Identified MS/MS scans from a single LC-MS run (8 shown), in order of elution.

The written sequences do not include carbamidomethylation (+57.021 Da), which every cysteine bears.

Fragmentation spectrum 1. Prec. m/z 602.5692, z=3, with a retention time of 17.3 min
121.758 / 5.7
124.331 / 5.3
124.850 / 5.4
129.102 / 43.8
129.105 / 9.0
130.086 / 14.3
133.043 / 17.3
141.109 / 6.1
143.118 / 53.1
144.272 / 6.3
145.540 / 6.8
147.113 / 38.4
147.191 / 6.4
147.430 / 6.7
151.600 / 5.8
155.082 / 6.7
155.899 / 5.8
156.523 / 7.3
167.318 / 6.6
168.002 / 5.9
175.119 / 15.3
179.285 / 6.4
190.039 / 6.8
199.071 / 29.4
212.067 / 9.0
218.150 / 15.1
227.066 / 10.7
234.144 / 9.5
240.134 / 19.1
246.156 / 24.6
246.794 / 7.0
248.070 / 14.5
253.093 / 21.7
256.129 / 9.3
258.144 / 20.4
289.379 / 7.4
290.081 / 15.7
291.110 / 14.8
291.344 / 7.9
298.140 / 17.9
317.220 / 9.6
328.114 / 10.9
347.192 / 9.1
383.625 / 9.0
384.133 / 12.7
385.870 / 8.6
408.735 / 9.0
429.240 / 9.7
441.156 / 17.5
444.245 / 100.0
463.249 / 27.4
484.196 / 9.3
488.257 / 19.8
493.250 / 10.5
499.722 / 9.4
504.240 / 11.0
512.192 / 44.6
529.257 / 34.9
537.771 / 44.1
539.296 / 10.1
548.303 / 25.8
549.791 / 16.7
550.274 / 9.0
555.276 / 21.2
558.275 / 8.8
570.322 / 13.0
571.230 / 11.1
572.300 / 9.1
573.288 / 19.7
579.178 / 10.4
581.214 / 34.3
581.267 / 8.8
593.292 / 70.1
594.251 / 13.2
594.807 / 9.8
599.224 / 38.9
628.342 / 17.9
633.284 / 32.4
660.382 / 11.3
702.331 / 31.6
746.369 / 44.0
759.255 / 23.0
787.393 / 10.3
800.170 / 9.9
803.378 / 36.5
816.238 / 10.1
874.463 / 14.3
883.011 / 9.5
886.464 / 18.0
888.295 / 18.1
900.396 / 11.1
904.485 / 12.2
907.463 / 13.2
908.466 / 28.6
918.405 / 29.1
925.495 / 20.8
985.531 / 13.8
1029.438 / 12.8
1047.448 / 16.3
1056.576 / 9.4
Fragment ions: 444.245 (y4), 512.192 (b5), 129.102 (y1-H2O), 599.224 (b6), 147.113 (y1), 803.378 (y7), 581.214 (b6-H2O), 702.331 (y6), 918.405 (y8), 759.255 (b7), 253.093 (b2), 555.276 (y5-H2O), 258.144 (y2-H2O), 573.288 (y5), 888.295 (b8), 298.140 (int(EPA)), 441.156 (b4), 133.043 (Imm-C(cam)), 1047.448 (y9), 291.110 (b6-H2O 2+), 130.086 (y1-NH3), 1029.438 (y9-H2O), 384.133 (b3), 900.396 (y8-H2O), 571.230 (a6), 484.196 (a5), 347.192 (y3)
Peptide: HDMGASCEDTEEPAEK, 0.99
Chemical formula: C70H108N20O32S2 | Residues the ladder does not order: H1-D2, A14-E15

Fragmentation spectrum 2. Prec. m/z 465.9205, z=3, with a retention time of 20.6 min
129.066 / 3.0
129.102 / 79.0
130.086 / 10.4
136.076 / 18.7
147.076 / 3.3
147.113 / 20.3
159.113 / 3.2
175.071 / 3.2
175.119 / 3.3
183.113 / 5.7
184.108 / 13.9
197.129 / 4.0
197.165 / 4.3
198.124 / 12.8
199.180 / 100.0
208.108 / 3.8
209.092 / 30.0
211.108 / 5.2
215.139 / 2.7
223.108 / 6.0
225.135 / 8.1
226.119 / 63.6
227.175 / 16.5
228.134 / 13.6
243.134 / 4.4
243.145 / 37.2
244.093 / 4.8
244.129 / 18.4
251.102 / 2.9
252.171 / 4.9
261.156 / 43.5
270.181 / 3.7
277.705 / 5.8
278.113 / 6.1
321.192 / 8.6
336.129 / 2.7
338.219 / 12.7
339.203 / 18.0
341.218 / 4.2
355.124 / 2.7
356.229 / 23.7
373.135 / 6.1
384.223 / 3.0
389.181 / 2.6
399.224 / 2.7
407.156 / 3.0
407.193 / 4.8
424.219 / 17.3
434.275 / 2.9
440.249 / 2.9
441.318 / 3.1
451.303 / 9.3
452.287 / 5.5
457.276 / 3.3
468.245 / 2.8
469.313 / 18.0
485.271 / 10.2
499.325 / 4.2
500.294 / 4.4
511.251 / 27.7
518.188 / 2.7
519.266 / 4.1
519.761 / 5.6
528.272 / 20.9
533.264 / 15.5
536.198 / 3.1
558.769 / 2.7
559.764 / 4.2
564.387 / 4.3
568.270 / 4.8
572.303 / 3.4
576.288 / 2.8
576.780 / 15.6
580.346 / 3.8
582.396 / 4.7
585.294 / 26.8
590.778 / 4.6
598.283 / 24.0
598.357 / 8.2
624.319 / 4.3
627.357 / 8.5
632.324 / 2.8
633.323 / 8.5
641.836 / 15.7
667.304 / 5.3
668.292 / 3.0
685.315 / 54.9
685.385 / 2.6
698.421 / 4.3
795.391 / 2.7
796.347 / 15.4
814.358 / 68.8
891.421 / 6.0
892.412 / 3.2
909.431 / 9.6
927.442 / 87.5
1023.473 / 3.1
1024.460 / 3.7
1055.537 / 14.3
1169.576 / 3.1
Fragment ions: 199.180 (a2), 927.442 (y8), 129.102 (y1-H2O), 814.358 (y7), 685.315 (y6), 261.156 (y2), 243.145 (y2-H2O), 511.251 (y4), 585.294 (y10 2+), 598.283 (y5), 356.229 (int(LNK)), 528.272 (y9 2+), 147.113 (y1), 136.076 (Imm-Y), 244.129 (y2-NH3), 469.313 (b4), 424.219 (y3), 227.175 (b2), 641.836 (y11 2+), 576.780 (y10-NH3 2+), 796.347 (y7-H2O), 1055.537 (y9), 228.134 (int(LN)), 130.086 (y1-NH3), 485.271 (int(NKLE)), 909.431 (y8-H2O), 451.303 (b4-H2O), 633.323 (y11-NH3 2+), 278.113 (int(YN)), 223.108 (int(SY-CO)), 519.761 (y9-NH3 2+), 452.287 (b4-NH3), 667.304 (y6-H2O), 407.193 (y3-NH3), 582.396 (b5), 243.134 (int(LE)), 564.387 (b5-H2O), 341.218 (b3), 519.266 (y9-H2O 2+), 147.076 (int(SS-CO)), 175.071 (int(SS)), 441.318 (a4), 1169.576 (y10), 668.292 (y6-NH3), 251.102 (int(SY)), 576.288 (y10-H2O 2+), 215.139 (int(LE-CO))
Peptide: LLNKLESSSYNK, 0.99
Chemical formula: C61H102N16O21 | Residues the ladder does not order: none

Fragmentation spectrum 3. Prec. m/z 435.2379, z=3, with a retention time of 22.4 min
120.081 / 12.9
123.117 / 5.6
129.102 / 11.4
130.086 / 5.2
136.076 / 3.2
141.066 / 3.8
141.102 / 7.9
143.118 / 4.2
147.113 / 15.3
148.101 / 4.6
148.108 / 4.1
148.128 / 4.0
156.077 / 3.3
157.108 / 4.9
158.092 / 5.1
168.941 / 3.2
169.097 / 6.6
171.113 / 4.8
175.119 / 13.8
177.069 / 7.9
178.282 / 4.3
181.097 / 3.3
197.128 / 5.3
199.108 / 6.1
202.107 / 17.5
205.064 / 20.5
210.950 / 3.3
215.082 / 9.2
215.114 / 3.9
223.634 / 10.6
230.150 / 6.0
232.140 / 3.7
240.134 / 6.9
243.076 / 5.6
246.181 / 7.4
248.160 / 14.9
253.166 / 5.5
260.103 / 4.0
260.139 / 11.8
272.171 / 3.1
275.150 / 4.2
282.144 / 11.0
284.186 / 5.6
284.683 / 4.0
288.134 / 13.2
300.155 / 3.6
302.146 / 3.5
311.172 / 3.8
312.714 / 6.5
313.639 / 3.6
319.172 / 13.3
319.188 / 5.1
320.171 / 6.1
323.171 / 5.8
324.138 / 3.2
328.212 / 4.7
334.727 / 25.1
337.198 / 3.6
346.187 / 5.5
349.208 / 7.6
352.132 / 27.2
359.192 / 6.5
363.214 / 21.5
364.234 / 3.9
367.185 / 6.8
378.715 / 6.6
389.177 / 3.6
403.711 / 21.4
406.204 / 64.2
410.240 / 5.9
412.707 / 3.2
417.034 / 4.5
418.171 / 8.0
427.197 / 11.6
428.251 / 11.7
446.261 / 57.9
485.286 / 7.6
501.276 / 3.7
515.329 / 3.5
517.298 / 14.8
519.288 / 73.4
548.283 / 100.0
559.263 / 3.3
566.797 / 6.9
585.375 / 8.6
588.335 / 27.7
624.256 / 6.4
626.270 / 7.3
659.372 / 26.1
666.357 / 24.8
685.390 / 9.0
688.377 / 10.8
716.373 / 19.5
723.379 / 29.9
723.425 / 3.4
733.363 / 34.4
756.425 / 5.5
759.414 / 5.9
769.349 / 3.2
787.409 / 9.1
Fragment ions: 548.283 (b4), 446.261 (y4), 588.335 (y6), 659.372 (y7), 716.373 (b6), 147.113 (y1), 248.160 (y2), 517.298 (y5), 428.251 (y4-H2O), 129.102 (y1-H2O), 282.144 (int(PTT-H2O)), 688.377 (a6), 223.634 (y4 2+), 787.409 (b7), 418.171 (b3-NH3), 349.208 (y3), 240.134 (int(PAA)), 378.715 (y8 2+), 320.171 (b2), 230.150 (y2-H2O), 759.414 (a7), 323.171 (b5 2+), 756.425 (y8), 130.086 (y1-NH3), 311.172 (int(PAAA)), 300.155 (int(PTT)), 136.076 (Imm-Y)
Peptide: RYDLPAAAPTTK, 0.99
Chemical formula: C58H94N16O18 | Residues the ladder does not order: R1-Y2, D3-L4

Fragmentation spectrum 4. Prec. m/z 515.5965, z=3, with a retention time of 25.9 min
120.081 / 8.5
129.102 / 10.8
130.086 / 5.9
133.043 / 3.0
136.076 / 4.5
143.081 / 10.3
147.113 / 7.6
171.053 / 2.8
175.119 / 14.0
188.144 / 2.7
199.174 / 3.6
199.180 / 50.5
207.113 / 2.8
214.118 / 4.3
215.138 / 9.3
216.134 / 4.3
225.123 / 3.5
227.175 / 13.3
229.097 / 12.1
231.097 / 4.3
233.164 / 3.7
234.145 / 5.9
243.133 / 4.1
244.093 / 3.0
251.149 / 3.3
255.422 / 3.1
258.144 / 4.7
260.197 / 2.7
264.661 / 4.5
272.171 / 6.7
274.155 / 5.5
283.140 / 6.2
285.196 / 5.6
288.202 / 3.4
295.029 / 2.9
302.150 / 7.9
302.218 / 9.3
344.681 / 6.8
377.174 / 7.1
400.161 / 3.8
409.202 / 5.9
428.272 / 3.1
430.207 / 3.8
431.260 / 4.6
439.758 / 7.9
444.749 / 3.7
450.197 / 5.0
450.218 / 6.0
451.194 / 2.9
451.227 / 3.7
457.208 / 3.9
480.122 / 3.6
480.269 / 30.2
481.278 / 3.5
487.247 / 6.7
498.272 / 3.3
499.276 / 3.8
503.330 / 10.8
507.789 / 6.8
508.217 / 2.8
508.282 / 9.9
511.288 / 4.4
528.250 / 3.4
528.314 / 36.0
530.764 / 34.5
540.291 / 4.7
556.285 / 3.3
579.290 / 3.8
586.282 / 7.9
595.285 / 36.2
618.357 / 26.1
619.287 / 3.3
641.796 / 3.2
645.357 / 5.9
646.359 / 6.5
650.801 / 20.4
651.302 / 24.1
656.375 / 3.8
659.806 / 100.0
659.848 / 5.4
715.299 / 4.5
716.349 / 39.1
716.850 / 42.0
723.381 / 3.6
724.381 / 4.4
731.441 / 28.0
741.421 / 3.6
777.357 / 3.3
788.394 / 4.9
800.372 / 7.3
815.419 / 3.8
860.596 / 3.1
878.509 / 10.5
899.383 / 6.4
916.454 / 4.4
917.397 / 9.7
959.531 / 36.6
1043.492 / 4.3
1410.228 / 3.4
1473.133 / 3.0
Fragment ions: 659.806 (y11 2+), 199.180 (a2), 716.850 (y12 2+ iso1), 716.349 (y12 2+), 595.285 (y10 2+), 530.764 (y9 2+), 651.302 (y11-H2O 2+ iso1), 650.801 (y11-H2O 2+), 175.119 (y1), 227.175 (b2), 215.138 (int(LE-CO)), 586.282 (y10-H2O 2+), 800.372 (y6-NH3), 344.681 (y5 2+), 272.171 (y2), 487.247 (y8 2+), 409.202 (y6 2+), 540.291 (y4-NH3), 1043.492 (y9-NH3), 243.133 (int(LE)), 225.123 (int(LE-H2O)), 428.272 (y3)
Peptide: LLEESGVEMERPR, 0.99
Chemical formula: C64H109N19O23S | Residues the ladder does not order: G6-V7, M9-E10

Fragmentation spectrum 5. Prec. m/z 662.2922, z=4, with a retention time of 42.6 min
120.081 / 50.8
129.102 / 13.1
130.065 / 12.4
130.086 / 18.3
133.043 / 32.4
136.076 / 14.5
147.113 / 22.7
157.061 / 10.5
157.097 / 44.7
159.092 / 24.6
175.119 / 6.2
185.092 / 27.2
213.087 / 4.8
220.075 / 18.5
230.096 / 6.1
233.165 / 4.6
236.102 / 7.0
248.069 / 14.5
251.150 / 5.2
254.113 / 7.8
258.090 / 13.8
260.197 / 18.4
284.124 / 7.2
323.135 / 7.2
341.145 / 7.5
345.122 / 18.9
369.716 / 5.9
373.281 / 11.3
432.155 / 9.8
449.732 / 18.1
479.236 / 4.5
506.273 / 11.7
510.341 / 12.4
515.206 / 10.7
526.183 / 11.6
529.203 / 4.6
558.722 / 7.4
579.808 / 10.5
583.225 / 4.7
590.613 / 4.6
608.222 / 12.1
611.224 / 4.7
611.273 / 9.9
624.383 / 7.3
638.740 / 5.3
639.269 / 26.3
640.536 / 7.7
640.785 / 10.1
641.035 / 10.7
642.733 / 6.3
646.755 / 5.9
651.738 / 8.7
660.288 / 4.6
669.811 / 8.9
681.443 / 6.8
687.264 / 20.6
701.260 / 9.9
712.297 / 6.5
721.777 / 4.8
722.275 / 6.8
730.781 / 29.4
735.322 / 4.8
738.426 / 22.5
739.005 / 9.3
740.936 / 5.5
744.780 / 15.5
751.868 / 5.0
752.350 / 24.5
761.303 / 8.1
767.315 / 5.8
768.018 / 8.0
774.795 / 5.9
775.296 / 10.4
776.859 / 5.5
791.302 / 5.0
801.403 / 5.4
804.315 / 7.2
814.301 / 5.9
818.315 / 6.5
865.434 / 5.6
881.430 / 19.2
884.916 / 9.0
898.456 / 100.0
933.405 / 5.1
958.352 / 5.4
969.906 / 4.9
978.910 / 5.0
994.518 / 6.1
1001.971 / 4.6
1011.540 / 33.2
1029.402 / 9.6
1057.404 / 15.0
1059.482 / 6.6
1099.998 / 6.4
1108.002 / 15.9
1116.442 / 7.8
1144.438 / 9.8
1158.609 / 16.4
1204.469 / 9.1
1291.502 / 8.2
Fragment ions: 898.456 (y7), 120.081 (Imm-F), 157.097 (a2), 1011.540 (y8), 133.043 (Imm-C(cam)), 185.092 (b2), 159.092 (Imm-W), 147.113 (y1), 738.426 (y6), 881.430 (y7-NH3), 345.122 (b3), 220.075 (int(CS-CO)), 260.197 (y2), 130.086 (y1-NH3), 449.732 (y7 2+), 1158.609 (y9), 1108.002 (y18 2+), 744.780 (b13 2+), 136.076 (Imm-Y), 248.069 (int(CS)), 258.090 (int(PC)), 129.102 (y1-H2O), 510.341 (y4), 506.273 (y8 2+), 526.183 (int(CNNH)), 373.281 (y3), 641.035 (y21 4+ iso2), 579.808 (y9 2+), 640.785 (y21 4+ iso1), 432.155 (b4), 739.005 (y18 3+), 884.916 (y14 2+), 651.738 (b12 2+), 768.018 (y19 3+), 640.536 (y21 4+), 624.383 (y5), 284.124 (int(PDA)), 1059.482 (y17 2+), 818.315 (b14 2+), 642.733 (b12-H2O 2+), 994.518 (y8-NH3), 230.096 (int(PC-CO)), 369.716 (y6 2+), 251.150 (int(HL)), 213.087 (int(PD)), 1001.971 (y16 2+), 529.203 (b5), 479.236 (int(NNHL))
Peptide: SPCSPDAYHDDGWFICNNHLIK, 0.99
Chemical formula: C116H164N32O36S2 | Residues the ladder does not order: A7-Y8, H9-G12

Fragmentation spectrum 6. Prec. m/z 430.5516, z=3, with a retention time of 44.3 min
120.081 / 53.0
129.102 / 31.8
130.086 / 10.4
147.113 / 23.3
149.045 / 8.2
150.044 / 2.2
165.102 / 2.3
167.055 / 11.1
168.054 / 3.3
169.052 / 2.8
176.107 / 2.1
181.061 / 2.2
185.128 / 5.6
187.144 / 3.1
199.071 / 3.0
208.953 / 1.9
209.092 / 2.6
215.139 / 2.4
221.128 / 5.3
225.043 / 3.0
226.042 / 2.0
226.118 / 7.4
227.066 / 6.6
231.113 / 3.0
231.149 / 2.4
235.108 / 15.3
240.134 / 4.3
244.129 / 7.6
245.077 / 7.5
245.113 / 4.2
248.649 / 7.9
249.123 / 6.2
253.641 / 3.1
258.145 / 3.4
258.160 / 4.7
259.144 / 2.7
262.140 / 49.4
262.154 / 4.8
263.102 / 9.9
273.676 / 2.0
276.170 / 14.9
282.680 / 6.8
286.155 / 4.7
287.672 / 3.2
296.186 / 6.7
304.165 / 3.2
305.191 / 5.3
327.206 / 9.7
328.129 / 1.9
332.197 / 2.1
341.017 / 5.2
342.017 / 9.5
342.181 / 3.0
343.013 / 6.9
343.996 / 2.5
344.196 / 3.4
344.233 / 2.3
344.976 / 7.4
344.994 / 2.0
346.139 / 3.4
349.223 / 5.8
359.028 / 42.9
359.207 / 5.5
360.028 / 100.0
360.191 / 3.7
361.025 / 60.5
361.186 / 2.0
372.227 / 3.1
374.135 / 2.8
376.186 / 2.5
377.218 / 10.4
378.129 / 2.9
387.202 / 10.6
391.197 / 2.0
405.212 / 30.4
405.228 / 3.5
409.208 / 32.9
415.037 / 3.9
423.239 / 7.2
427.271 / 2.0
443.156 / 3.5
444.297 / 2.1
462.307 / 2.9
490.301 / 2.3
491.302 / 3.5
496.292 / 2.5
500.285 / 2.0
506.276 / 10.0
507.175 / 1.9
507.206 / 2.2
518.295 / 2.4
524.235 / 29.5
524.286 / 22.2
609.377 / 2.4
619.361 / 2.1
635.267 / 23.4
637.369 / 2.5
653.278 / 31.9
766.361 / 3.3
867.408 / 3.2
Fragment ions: 120.081 (Imm-F), 262.140 (y2), 409.208 (y3), 653.278 (y5), 129.102 (y1-H2O), 524.235 (y4), 635.267 (y5-H2O), 147.113 (y1), 524.286 (b4), 276.170 (b2), 377.218 (int(KFT)), 130.086 (y1-NH3), 506.276 (b4-H2O), 244.129 (y2-H2O), 423.239 (b3), 359.207 (int(KFT-H2O)), 258.160 (b2-H2O), 245.113 (y2-NH3), 405.228 (b3-H2O), 766.361 (y6), 867.408 (y7), 253.641 (b4-H2O 2+), 378.129 (int(DFD)), 259.144 (b2-NH3), 496.292 (a4), 637.369 (b5), 609.377 (a5), 490.301 (int(KFTI)), 507.206 (y4-NH3), 619.361 (b5-H2O), 391.197 (y3-H2O), 507.175 (int(EDFD))
Peptide: FKFTIEDFDK, 0.99
Chemical formula: C62H88N12O18 | Residues the ladder does not order: F1-K2

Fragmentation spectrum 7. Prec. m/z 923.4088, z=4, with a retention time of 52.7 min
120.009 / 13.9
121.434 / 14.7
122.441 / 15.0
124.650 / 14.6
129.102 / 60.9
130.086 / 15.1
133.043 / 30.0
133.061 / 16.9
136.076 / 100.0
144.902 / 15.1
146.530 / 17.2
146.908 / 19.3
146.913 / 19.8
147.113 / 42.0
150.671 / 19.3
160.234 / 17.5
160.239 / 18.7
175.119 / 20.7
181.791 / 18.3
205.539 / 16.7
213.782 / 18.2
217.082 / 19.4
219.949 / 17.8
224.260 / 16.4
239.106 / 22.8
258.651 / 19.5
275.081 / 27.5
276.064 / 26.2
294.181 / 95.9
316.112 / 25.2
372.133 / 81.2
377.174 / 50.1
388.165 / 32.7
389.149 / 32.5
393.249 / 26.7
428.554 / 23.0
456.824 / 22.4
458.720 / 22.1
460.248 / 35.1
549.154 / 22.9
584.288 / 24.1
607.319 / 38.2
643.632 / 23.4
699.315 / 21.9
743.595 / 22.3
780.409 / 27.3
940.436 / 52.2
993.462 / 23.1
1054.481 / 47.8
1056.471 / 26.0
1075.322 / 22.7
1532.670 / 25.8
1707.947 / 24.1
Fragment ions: 136.076 (Imm-Y), 294.181 (y2), 372.133 (int(PNC)), 129.102 (y1-H2O), 940.436 (y7), 1054.481 (y8), 147.113 (y1), 388.165 (int(NCI)), 389.149 (b3), 133.043 (Imm-C(cam)), 780.409 (y6), 393.249 (y3), 316.112 (int(ADE)), 584.288 (int(PNCIV)), 549.154 (int(NCCN)), 699.315 (int(PNCIVD)), 130.086 (y1-NH3)
Peptide: LDCKYDCADEYIKPNCIVDTYNCCNLVFK, 0.90
Chemical formula: C158H240N40O52S5 | Residues the ladder does not order: L1-C3, K4-Y21, C24-L26

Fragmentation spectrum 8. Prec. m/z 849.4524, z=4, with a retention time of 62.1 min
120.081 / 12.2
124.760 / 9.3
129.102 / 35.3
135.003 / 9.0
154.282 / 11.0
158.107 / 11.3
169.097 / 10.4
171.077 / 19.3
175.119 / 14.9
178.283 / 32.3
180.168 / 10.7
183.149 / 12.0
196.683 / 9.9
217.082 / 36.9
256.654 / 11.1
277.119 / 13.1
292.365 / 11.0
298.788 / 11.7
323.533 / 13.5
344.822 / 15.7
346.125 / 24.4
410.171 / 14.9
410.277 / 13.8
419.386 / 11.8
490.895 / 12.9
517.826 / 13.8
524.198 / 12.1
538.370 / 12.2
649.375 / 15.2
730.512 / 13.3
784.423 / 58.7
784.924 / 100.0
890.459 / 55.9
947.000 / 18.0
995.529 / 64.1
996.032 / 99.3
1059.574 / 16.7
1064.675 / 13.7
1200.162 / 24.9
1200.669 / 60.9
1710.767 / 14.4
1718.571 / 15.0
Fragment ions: 784.924 (y14 2+ iso1), 996.032 (y18 2+ iso1), 995.529 (y18 2+), 1200.669 (y22 2+ iso1), 784.423 (y14 2+), 890.459 (y16 2+), 217.082 (b2), 1200.162 (y22 2+), 346.125 (b3), 947.000 (y17 2+), 1059.574 (y9), 175.119 (y1), 410.171 (int(FDF)), 410.277 (int(IKPA)), 120.081 (Imm-F)
Peptide: TDEFDFIKPALKPLPDARPPSLLANVMNER, 0.90
Chemical formula: C153H244N40O45S | Residues the ladder does not order: T1-D2, F4-K8, P9-K12, P15-D16, A17-S21, L22-E29

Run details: Digestion was done with trypsin. Measured on Q Exactive.